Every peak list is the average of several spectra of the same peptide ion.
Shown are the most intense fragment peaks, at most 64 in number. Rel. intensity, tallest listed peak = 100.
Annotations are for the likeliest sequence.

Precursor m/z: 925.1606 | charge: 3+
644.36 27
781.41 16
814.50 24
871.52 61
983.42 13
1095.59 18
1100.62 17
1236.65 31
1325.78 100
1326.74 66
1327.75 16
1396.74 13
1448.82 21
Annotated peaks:
644.36,y6+
814.50,y8+
871.52,y9+
1325.78,y13+
1396.74,y14+
1095.59,b10+
1448.82,b15+
1326.74,y13+ isotope
Assignment: PIGVVPFQWAGPGAAPEDIGGIVAADLR (60%)

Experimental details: Sample origin: Escherichia coli. Ion dissociation was performed by HCD. Low-resolution MS/MS; allow 0.5 m/z on fragment masses.